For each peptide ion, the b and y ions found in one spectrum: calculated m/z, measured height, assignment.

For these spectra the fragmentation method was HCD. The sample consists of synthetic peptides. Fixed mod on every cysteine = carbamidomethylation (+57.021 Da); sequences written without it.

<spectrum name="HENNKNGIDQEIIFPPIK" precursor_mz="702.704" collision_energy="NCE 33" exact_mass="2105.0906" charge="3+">
<mz>147.113 260.197 267.109 357.250 369.170 397.681 454.302 495.195 511.736 601.371 623.290 640.287 696.829 714.455 737.333 753.371 826.905 827.539 956.582 1022.465 1084.640 1199.667</mz>
<y>244 48 155 188 61 73 999 49 60 227 105 211 155 152 42 163 56 126 70 69 69 99</y>
<ion>"y1" "y2" "b2" "y3" "b6^2" "b7^2" "y4" "b4" "b9^2" "y5" "b5" "b11^2" "b12^2" "y6" "b6" "b13^2" "b14^2" "y7" "y8" "b9" "y9" "y10"</ion>
</spectrum>

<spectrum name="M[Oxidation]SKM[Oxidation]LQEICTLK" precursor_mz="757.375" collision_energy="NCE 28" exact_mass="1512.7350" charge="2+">
<mz>147.113 235.075 260.197 361.245 363.170 497.241 510.205 521.275 623.289 634.359 640.341 683.857 751.348 763.402 880.390 891.460 1004.544 1151.580</mz>
<y>449 352 359 506 369 254 209 839 231 590 999 256 292 652 311 748 893 916</y>
<ion>"y1" "b2" "y2" "y3" "b3" "b8^2" "b4" "y4" "b5" "y5" "y10^2" "y11^2" "b6" "y6" "b7" "y7" "y8" "y9"</ion>
</spectrum>

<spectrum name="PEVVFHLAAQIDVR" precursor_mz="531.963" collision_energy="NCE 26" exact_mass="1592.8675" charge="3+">
<mz>175.119 227.103 274.187 326.171 355.187 389.214 411.729 443.261 447.248 482.766 502.298 511.791 546.795 572.308 585.325 630.357 634.859 660.851 684.393 701.394 709.367 710.385 748.915 772.431 885.515 893.488</mz>
<y>170 480 999 158 653 95 500 53 378 167 122 139 212 133 148 250 208 516 835 408 241 81 364 645 209 64</y>
<ion>"y1" "b2" "y2" "b3" "b6^2" "y3" "b7^2" "y8^2" "b8^2" "b9^2" "y4" "y9^2" "b10^2" "b5" "y10^2" "y5" "y11^2" "b12^2" "y12^2" "y6" "b6" "b13^2" "y13^2" "y7" "y8" "b8"</ion>
</spectrum>

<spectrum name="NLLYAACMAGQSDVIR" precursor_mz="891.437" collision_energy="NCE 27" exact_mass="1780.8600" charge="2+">
<mz>175.119 228.134 288.203 341.218 387.271 502.298 504.282 575.319 589.330 646.356 717.389 721.332 774.410 806.387 845.448 976.488 1008.464 1136.519 1207.556 1278.593 1441.656 1554.740</mz>
<y>270 570 107 893 119 102 170 169 202 154 120 87 678 65 522 363 49 831 936 999 858 218</y>
<ion>"y1" "b2" "y2" "b3" "y3" "y4" "b4" "b5" "y5" "b6" "y6" "y13^2" "y7" "b7" "y8" "y9" "b9" "y10" "y11" "y12" "y13" "y14"</ion>
</spectrum>

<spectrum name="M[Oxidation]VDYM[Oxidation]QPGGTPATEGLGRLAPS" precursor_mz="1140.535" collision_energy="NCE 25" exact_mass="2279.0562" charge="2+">
<mz>203.103 247.111 274.140 362.138 525.201 543.325 600.346 672.237 713.430 740.891 770.452 800.295 804.921 878.438 897.348 899.495 947.427 954.370 959.970 1000.542 1003.969 1011.391 1017.483 1039.488 1088.014 1112.439 1168.632 1269.680 1280.529 1326.701 1381.576 1383.723 1480.775 1510.619 1608.834</mz>
<y>121 32 43 58 53 13 137 121 13 12 105 385 25 25 14 41 73 24 46 72 203 26 52 999 45 167 375 38 31 38 12 35 327 27 39</y>
<ion>"y2" "b2" "y3" "b3" "b4" "y5" "y6" "b5" "y7" "y16^2" "y8" "b6" "y17^2" "y18^2" "b7" "y9" "b18^2" "b8" "y19^2" "y10" "b19^2" "b9" "y20^2" "b20^2" "b21^2" "b10" "y12" "y13" "b12" "y14" "b13" "y15" "y16" "b14" "y17"</ion>
</spectrum>

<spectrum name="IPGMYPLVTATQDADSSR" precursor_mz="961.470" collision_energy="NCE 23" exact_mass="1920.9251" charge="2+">
<mz>349.183 399.206 535.247 562.269 659.322 680.839 762.370 772.406 856.401 871.475 904.928 950.417 1051.465 1150.533 1360.670 1523.734</mz>
<y>73 162 194 865 51 146 225 79 65 324 948 148 568 160 999 216</y>
<ion>"y3" "b4" "y5" "b5" "b6" "y13^2" "y14^2" "b7" "y16^2" "b8" "y17^2" "y9" "y10" "y11" "y13" "y14"</ion>
</spectrum>

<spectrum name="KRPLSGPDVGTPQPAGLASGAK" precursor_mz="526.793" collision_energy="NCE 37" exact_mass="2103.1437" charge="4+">
<mz>147.113 218.150 275.171 285.203 362.203 368.727 370.208 382.256 386.222 402.559 426.240 433.241 475.775 495.340 504.285 554.809 603.336 603.346 639.394 659.357 667.365 674.383 771.436 851.473 899.495 950.542 1007.563 1108.611</mz>
<y>193 47 105 48 268 18 26 24 347 37 340 277 139 30 279 557 619 619 105 48 160 299 999 171 21 41 90 75</y>
<ion>"y1" "y2" "y3" "b2" "y4" "b7^2" "b11^3" "b3" "y9^2" "b12^3" "b8^2" "y5" "b9^2" "b4" "b10^2" "b11^2" "b12^2" "y7" "b6" "y21^3" "b13^2" "y8" "y9" "b8" "y10" "b9" "b10" "b11"</ion>
</spectrum>

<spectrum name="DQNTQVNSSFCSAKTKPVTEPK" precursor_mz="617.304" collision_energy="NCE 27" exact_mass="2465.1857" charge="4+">
<mz>147.113 244.093 244.166 335.692 358.136 449.243 459.183 474.256 498.266 527.276 549.830 556.287 587.242 593.346 594.301 627.324 670.010 670.377 673.361 686.310 703.693 741.707 746.895 790.411 833.927 890.949 899.520 940.483 996.976 1004.512</mz>
<y>50 709 430 113 131 38 179 37 89 101 37 145 158 111 326 188 96 358 345 120 177 318 371 358 582 999 46 569 33 190</y>
<ion>"y1" "b2" "y2" "y6^2" "b3" "y12^3" "b4" "y4" "y13^3" "y14^3" "y10^2" "y15^3" "b5" "y11^2" "y16^3" "y17^3" "y18^3" "y6" "y12^2" "b6" "y19^3" "y20^3" "y13^2" "y14^2" "y15^2" "y16^2" "y8" "y17^2" "b18^2" "y18^2"</ion>
</spectrum>

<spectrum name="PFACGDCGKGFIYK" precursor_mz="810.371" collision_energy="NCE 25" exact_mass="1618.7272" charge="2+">
<mz>147.113 245.128 310.176 316.166 423.260 476.196 533.218 570.329 599.244 627.350 648.245 652.792 655.786 688.310 737.318 761.844 808.275 812.466 972.497 993.392 1050.413 1087.524 1144.546 1197.482 1304.576 1310.566 1375.613 1473.629 1522.682</mz>
<y>194 394 597 383 168 180 54 44 70 196 308 134 121 999 303 760 83 74 393 120 40 132 428 154 400 466 544 119 59</y>
<ion>"y1" "b2" "y2" "b3" "y3" "b4" "b5" "y4" "b11^2" "y5" "b6" "y11^2" "b12^2" "y12^2" "b13^2" "y13^2" "b7" "y7" "y8" "b9" "b10" "y9" "y10" "b11" "y11" "b12" "y12" "b13" "y13"</ion>
</spectrum>

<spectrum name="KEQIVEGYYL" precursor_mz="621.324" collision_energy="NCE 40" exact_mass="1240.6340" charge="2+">
<mz>132.102 258.145 295.165 299.682 386.203 499.287 598.356 727.398 784.420 947.483</mz>
<y>753 216 999 49 279 351 307 100 470 246</y>
<ion>"y1" "b2" "y2" "b5^2" "b3" "b4" "b5" "b6" "b7" "b8"</ion>
</spectrum>

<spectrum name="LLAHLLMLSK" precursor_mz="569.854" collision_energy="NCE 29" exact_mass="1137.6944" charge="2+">
<mz>147.113 227.175 234.145 298.213 347.229 421.252 435.271 456.770 478.269 513.312 548.355 591.353 661.440 704.438 792.480 841.496 905.564 912.534 992.596 1025.618</mz>
<y>313 413 401 28 114 650 236 999 148 410 194 278 151 480 314 383 139 743 71 49</y>
<ion>"y1" "b2" "y2" "b3" "y3" "y7^2" "b4" "y8^2" "y4" "y9^2" "b5" "y5" "b6" "y6" "b7" "y7" "b8" "y8" "b9" "y9"</ion>
</spectrum>

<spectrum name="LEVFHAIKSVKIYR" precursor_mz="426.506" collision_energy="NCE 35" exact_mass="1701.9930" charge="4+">
<mz>175.119 226.137 243.134 290.184 313.668 338.182 339.719 342.202 383.235 405.584 447.282 451.266 454.607 487.629 503.824 530.644 539.343 579.361 607.872 678.430 681.406 697.367 730.940 765.462 893.557 1006.641 1077.678</mz>
<y>262 10 276 177 24 373 70 31 214 999 323 888 423 152 160 104 653 719 626 213 291 55 19 508 267 179 169</y>
<ion>"y1" "y3^2" "b2" "y4^2" "b5^2" "y2" "y5^2" "b3" "y6^2" "y10^3" "y7^2" "y3" "y11^3" "y12^3" "y8^2" "y13^3" "y9^2" "y4" "y10^2" "y5" "y11^2" "b6" "y12^2" "y6" "y7" "y8" "y9"</ion>
</spectrum>